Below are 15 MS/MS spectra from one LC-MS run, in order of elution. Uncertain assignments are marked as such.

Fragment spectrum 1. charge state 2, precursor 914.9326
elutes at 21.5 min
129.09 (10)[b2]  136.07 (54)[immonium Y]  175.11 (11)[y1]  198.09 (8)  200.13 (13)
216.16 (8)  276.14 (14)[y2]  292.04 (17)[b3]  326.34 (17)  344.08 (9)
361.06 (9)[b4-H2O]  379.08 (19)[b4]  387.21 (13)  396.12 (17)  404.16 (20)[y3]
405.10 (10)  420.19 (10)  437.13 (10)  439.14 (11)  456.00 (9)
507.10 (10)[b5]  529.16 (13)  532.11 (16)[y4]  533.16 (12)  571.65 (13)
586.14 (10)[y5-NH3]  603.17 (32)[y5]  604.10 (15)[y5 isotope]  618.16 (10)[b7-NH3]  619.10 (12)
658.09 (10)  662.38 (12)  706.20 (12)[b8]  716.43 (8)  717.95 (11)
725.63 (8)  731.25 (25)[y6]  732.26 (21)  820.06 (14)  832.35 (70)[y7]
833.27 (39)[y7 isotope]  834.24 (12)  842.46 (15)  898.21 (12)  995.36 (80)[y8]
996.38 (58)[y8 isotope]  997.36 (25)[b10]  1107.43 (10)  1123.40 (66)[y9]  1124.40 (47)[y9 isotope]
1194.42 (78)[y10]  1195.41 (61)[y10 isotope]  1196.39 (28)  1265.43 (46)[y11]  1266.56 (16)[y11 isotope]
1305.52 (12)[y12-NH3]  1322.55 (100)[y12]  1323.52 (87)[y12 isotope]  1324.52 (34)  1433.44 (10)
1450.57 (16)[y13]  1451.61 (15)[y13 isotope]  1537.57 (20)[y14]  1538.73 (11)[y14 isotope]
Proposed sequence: AGYSQGAAQYTQAQQTR
Reliability: 0.99
Precursor error: +0.4 ppm | Backbone bonds with an ion: 15 of 16 | Residues whose order the peaks leave open: A1-G2

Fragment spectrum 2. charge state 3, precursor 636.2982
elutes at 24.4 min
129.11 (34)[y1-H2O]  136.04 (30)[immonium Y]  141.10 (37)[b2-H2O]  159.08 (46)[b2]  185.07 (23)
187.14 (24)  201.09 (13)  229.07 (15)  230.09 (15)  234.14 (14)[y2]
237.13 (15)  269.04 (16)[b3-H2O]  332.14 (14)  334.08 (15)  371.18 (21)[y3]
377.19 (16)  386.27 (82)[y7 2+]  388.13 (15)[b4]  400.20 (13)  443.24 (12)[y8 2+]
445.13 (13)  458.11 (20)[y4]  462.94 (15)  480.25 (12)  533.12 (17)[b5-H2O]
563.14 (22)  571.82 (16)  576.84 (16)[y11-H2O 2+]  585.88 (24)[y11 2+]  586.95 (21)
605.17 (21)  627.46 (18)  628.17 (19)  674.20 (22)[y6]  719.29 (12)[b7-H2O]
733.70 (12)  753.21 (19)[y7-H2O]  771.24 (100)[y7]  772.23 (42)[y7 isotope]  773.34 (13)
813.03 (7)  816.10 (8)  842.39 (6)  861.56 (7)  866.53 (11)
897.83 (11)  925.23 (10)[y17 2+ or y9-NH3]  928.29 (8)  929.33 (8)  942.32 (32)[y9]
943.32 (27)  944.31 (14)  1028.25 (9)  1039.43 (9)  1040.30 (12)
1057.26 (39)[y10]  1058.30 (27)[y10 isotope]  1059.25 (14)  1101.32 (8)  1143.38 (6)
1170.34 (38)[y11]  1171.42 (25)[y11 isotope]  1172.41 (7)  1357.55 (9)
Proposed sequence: GTQTYSVLDGNPSESHSK
Reliability: 0.99
Precursor error: +1.2 ppm | Backbone bonds with an ion: 11 of 17 | Residues whose order the peaks leave open: G1-T2, Q3-T4, Y5-V7, S13-E14, S17-K18

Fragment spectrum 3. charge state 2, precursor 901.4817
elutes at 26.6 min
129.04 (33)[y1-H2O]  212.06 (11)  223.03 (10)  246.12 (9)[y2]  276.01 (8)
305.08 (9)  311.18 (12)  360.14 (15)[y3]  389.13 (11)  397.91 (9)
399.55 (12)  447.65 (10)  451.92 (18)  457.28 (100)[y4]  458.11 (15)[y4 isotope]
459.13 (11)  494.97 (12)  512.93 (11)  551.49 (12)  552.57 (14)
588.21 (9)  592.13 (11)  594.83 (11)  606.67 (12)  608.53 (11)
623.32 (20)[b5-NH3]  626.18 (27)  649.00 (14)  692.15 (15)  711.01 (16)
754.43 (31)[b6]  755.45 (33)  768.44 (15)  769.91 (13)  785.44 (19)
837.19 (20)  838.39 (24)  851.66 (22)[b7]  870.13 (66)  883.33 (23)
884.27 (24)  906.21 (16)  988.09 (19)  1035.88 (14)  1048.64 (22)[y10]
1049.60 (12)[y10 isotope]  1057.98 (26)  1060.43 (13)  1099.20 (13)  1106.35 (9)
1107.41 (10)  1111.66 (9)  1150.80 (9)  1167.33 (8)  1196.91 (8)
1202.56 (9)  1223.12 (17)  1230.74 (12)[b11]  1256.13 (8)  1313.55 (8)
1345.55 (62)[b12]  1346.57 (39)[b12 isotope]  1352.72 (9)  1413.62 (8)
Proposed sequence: IELQRNPPPNADPNVK
Reliability: 0.90
Precursor error: +0.3 ppm | Backbone bonds with an ion: 6 of 15 | Residues whose order the peaks leave open: I1-N6, P8-A11, V15-K16

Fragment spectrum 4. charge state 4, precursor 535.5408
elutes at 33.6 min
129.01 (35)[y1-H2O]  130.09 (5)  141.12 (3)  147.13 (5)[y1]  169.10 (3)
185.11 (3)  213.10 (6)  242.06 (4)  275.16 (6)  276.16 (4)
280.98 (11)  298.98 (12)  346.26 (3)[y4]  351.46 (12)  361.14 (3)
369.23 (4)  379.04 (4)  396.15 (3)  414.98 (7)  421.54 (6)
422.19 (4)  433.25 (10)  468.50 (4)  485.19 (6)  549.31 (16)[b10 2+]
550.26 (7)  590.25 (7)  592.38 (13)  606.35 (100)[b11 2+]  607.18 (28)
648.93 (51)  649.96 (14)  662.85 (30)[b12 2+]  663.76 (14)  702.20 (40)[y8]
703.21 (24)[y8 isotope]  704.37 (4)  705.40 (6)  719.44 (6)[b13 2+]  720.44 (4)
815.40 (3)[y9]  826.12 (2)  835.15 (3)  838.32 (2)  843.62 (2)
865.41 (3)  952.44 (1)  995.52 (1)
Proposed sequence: LWRDGRGAGQNIIPASTGAAK
Reliability: 0.90
Precursor error: -0.2 ppm | Backbone bonds with an ion: 6 of 20 | Residues whose order the peaks leave open: L1-Q10, P14-T17, G18-A20

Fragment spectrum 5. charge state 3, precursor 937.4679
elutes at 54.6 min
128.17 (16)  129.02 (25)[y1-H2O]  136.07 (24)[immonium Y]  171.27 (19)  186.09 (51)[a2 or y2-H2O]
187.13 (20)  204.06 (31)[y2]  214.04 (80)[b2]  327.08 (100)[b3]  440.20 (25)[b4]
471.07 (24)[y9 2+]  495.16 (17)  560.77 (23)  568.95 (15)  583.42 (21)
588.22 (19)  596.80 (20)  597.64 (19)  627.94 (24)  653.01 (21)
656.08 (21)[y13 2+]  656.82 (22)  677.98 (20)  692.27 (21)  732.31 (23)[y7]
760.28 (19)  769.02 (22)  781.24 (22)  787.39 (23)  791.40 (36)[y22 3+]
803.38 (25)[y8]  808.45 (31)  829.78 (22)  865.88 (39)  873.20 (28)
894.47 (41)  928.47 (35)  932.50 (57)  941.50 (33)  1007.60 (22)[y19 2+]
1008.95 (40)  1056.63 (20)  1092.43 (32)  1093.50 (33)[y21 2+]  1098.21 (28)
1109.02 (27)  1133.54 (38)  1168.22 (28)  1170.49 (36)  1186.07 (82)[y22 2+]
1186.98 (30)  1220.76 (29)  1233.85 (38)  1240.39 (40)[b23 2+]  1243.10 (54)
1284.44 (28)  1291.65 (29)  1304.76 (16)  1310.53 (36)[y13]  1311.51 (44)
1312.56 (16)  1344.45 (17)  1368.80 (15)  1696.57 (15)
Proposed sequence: NVIIWGNHSSTQYPDASHASVTLQGK
Reliability: 0.99
Precursor error: +1.3 ppm | Backbone bonds with an ion: 11 of 25 | Residues whose order the peaks leave open: N1-V2, G6-N7, H8-Y13, P14-S17, S20-L23, G25-K26

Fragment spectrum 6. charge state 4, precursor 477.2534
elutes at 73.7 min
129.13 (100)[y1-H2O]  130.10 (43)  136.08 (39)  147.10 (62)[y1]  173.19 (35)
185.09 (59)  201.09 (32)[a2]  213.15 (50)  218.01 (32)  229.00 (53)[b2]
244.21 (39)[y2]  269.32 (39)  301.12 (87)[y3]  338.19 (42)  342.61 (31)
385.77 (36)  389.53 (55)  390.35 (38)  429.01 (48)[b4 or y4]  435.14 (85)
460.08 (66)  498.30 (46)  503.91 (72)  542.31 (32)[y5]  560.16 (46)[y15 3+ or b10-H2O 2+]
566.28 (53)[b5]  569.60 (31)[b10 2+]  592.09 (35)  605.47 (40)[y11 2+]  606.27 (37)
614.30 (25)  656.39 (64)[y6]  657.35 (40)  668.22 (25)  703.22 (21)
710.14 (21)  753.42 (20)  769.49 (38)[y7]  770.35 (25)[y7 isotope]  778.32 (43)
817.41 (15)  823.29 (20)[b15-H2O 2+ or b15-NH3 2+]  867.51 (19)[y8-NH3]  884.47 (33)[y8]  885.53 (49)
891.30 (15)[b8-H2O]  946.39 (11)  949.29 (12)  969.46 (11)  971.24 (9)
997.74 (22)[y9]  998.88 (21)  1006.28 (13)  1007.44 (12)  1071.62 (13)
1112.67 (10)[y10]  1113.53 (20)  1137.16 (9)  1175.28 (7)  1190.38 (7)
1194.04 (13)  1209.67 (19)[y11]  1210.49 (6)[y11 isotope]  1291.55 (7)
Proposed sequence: MPSLHMPDIDLNLKGPK
Reliability: 0.50
Could also be: MPSLHMPDLDLNLKGPK (confidence 0.50)
The I/L forms fit the peaks equally well.

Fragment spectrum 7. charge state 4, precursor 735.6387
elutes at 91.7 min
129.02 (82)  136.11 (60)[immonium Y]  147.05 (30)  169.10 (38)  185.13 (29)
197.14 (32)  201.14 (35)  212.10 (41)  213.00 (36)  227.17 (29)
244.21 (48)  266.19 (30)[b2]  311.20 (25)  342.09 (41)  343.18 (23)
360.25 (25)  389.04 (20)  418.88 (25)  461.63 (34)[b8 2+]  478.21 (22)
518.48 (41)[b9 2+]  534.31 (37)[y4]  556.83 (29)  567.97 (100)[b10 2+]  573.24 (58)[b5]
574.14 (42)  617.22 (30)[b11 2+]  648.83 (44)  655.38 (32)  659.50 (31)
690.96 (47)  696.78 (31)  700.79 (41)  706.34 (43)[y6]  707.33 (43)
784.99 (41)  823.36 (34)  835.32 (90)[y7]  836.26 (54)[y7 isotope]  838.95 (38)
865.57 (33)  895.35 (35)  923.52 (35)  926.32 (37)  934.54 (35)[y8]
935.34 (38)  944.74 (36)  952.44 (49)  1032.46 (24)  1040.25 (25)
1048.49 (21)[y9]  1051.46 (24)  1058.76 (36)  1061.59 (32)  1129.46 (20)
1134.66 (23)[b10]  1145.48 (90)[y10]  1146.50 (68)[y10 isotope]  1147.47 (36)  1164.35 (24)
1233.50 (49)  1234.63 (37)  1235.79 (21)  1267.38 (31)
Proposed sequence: HKLPPGEYIVVPSTFEPNVEGDFVIR
Reliability: 0.99
Precursor error: +1.0 ppm | Backbone bonds with an ion: 12 of 25 | Residues whose order the peaks leave open: H1-K2, L3-P5, G6-Y8, P12-E16, G21-D22, F23-R26

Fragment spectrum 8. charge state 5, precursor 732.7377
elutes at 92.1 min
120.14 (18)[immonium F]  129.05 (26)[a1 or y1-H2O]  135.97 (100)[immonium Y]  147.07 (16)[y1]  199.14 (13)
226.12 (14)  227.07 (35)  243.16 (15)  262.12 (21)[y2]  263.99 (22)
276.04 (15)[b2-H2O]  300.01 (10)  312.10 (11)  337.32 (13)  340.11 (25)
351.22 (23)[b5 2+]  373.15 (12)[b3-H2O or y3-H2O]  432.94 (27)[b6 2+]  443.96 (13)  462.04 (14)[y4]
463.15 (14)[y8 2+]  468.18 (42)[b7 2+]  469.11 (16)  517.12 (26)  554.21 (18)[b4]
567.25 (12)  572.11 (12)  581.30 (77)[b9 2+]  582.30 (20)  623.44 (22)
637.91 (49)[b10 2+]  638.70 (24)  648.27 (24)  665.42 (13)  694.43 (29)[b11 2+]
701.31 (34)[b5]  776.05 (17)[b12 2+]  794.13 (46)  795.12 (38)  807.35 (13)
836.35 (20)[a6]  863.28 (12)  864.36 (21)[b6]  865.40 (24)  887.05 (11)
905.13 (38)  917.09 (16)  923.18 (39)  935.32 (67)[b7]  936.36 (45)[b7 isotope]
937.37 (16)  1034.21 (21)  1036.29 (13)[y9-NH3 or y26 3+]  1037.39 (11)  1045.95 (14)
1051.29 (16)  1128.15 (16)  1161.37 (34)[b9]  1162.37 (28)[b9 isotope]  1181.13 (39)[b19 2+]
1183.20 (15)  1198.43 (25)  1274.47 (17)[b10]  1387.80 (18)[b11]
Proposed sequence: RHPYFYAPELLYYANKYNGVFQECCQAEDK
Reliability: 0.99
Precursor error: -3.5 ppm | Backbone bonds with an ion: 13 of 29 | Protein's organism: Bos taurus | Residues whose order the peaks leave open: R1-Y4, P8-E9, Y13-G19, V20-Q22, E23-Q26, A27-E28

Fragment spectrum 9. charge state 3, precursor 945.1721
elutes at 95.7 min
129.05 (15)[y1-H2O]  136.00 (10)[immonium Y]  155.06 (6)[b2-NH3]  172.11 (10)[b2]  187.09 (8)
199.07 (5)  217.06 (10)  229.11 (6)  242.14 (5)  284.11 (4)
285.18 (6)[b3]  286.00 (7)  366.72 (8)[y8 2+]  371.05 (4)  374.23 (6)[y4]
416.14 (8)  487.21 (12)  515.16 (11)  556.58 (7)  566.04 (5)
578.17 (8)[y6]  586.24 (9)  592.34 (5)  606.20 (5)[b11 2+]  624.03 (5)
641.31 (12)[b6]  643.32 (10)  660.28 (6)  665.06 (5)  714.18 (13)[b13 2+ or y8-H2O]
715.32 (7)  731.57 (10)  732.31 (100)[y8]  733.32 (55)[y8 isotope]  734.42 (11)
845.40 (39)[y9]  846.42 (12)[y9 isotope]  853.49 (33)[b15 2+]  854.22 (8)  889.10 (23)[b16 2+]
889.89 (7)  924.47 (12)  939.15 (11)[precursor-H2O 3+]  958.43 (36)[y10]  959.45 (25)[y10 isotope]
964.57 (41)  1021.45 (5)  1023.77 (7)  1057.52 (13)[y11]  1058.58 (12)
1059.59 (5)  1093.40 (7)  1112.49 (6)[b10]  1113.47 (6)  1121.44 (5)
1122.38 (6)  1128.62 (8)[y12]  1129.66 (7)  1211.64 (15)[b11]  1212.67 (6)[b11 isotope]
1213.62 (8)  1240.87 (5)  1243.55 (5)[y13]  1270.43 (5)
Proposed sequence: GNIKDLKDLDVSEYDAVIIPGGFGVAK
Reliability: 0.99
Precursor error: +1.3 ppm | Backbone bonds with an ion: 13 of 26 | Protein's organism: Xenopus laevis | Residues whose order the peaks leave open: G1-N2, K4-L6, K7-D10, S12-Y14, P20-G21, G22-F23, G24-K27

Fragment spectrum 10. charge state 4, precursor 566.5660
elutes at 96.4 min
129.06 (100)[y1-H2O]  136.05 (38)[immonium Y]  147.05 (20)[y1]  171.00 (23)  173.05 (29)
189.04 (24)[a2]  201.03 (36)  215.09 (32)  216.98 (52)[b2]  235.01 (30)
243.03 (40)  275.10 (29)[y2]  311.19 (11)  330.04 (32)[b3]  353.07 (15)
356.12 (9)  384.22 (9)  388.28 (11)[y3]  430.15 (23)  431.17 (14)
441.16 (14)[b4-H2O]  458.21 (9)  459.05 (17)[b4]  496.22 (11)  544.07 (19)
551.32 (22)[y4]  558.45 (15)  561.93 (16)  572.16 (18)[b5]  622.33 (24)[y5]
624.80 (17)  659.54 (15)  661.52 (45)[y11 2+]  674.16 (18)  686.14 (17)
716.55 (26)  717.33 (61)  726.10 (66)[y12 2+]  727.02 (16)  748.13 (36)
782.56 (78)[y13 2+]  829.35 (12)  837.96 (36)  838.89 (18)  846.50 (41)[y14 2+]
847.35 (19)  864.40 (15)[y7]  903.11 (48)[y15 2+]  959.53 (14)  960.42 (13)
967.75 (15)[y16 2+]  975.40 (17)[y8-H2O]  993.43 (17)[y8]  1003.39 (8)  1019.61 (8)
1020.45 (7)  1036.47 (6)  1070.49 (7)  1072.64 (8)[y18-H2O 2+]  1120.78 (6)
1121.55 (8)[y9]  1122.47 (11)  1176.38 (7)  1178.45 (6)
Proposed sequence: TDLELQIESLKEELAYLKK
Reliability: 0.99
Precursor error: -0.4 ppm | Backbone bonds with an ion: 15 of 18 | Residues whose order the peaks leave open: T1-D2, S9-L10, E13-L14

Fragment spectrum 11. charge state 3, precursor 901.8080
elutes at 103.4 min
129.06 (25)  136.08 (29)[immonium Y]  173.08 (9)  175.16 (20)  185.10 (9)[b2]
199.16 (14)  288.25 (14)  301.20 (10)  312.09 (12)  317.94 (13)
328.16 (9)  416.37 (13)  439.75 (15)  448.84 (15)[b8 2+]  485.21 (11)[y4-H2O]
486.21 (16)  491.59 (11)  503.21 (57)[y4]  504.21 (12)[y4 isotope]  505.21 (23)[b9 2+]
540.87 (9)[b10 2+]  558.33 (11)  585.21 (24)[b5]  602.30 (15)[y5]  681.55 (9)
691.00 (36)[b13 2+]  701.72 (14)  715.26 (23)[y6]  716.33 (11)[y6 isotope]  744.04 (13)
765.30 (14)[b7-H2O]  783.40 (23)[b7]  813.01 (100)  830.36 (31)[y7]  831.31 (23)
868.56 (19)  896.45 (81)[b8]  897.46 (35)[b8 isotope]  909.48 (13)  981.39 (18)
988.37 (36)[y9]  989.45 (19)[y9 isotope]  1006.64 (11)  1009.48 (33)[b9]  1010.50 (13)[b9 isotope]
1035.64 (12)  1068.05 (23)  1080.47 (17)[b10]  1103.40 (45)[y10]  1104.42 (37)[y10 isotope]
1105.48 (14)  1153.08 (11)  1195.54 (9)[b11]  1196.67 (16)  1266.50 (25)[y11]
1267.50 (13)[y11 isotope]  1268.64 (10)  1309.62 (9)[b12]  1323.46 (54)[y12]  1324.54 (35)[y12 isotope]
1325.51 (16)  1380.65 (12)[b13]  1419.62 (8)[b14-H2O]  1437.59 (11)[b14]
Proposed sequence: ALRMLPTIIADNAGYDSADLVSQLR
Reliability: 0.99
Precursor error: -1.5 ppm | Backbone bonds with an ion: 16 of 24 | Residues whose order the peaks leave open: A1-L2, R3-L5, P6-T7, S17-A18, S22-R25

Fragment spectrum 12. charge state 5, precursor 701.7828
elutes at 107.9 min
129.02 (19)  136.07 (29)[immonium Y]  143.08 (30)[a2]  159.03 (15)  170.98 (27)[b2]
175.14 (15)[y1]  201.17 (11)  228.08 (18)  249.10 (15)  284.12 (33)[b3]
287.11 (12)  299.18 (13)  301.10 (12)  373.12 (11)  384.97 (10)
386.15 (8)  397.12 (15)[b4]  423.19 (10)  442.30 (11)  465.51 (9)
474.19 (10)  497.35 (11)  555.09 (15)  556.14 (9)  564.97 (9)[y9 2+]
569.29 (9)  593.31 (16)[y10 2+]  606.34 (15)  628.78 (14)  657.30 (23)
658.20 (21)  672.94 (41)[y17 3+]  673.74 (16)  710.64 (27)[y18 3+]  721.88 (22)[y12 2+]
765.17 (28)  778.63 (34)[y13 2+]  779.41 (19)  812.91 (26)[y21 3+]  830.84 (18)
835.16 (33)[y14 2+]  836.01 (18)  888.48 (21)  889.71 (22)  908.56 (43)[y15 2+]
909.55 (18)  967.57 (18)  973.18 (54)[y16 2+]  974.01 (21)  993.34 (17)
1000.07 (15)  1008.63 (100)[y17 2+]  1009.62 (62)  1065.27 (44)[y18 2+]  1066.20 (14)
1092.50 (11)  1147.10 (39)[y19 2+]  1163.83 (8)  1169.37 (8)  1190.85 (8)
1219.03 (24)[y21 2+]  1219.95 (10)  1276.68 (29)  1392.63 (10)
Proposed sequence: VALITGITGQDGSYLAEFLLEKGYEVHGIVRR
Reliability: 0.99
Precursor error: -0.0 ppm | Backbone bonds with an ion: 15 of 31 | Residues whose order the peaks leave open: V1-A2, T5-D11, G12-S13, E21-K22, Y24-R31

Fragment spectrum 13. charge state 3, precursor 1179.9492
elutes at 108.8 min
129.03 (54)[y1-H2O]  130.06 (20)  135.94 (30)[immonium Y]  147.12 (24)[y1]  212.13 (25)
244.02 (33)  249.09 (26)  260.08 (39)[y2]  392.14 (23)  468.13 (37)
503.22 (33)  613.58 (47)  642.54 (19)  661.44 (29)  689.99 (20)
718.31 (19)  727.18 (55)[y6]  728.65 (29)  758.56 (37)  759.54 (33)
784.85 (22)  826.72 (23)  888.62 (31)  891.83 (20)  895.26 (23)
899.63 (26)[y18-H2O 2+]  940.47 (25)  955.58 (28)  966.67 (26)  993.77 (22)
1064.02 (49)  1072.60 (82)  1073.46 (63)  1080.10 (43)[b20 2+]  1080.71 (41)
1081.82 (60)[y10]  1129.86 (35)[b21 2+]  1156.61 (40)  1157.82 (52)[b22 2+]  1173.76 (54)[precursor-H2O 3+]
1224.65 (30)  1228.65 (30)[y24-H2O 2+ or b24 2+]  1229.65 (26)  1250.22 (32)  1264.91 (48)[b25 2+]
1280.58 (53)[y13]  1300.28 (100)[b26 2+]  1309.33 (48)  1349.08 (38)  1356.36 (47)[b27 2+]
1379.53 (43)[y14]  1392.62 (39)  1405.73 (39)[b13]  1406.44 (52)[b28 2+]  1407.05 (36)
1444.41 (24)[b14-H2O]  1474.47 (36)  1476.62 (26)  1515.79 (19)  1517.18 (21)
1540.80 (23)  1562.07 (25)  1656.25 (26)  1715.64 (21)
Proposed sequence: FVVGDGRLGYPDEGPYDAIHVGAAAAIVPQELLK
Reliability: 0.90
Precursor error: -1.3 ppm | Backbone bonds with an ion: 11 of 33 | Protein's organism: Xenopus laevis | Residues whose order the peaks leave open: F1-E13, G14-H20, P29-L32

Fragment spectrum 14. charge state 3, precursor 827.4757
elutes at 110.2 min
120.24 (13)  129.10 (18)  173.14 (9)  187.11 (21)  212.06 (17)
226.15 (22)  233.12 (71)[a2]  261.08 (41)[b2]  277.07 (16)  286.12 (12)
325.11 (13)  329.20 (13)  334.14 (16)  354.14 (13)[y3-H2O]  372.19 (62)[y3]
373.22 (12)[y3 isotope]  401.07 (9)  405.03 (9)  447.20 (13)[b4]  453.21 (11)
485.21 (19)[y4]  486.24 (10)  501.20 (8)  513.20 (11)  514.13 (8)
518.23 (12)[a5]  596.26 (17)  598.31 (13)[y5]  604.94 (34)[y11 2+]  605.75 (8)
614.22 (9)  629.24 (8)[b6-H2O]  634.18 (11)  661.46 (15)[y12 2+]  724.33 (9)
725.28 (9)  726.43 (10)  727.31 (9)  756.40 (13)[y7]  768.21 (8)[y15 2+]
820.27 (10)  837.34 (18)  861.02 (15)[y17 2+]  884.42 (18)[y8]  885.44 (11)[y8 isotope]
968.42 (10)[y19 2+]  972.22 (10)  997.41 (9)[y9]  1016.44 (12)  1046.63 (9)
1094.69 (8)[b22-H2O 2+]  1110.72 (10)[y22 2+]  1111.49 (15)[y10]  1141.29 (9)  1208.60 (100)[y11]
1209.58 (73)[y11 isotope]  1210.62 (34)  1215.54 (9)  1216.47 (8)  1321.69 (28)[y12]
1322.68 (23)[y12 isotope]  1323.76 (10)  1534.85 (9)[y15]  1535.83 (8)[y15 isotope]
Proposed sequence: LFEGVTIADGGVLPNIQSALLPKK
Reliability: 0.99
Precursor error: +0.1 ppm | Backbone bonds with an ion: 14 of 23 | Residues whose order the peaks leave open: L1-F2, E3-G4, T6-I7, A8-D9, G10-V12, S18-A19, P22-K24

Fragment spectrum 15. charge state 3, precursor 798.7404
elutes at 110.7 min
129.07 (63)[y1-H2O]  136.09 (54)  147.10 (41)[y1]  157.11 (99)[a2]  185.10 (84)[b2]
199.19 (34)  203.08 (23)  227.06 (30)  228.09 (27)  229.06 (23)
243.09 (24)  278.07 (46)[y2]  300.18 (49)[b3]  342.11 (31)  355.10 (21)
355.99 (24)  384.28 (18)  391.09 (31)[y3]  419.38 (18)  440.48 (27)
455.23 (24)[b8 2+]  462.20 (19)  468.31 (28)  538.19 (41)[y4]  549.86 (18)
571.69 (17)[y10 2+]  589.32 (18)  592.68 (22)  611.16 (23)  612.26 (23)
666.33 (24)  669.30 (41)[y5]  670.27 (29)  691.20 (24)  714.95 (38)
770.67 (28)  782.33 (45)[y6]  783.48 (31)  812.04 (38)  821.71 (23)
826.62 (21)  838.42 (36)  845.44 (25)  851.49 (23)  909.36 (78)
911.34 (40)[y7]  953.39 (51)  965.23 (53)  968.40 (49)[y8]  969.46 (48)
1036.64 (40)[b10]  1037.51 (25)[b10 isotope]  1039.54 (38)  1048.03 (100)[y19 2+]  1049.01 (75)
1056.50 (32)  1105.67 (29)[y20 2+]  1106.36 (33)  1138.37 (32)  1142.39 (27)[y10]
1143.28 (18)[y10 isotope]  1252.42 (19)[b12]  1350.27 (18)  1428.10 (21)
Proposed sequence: ALDPERIIGATDSSGELMFLMK
Reliability: 0.99
Precursor error: +1.0 ppm | Backbone bonds with an ion: 13 of 21 | Residues whose order the peaks leave open: A1-L2, P4-I8, G9-A10, T11-D12

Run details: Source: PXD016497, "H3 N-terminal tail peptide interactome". In terms of species, the sample is from Xenopus laevis. The study asks why the histone variant H3.3, and in particular its serine 31, is required for Xenopus gastrulation. Biotinylated H3.3 N-terminal tail peptides (wild type, S31A, phospho-mimic S31D) were used as baits in pull-downs from interphase or mitotic Xenopus egg extracts to identify proteins attracted or repelled by the S31 change. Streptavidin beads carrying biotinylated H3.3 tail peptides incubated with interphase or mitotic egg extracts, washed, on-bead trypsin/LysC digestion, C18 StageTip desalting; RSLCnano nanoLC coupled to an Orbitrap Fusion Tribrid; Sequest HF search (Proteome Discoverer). The enzyme used for digestion was trypsin. Spectra were acquired by HCD fragmentation. Fragment masses are of low resolution, good to about 0.5 m/z.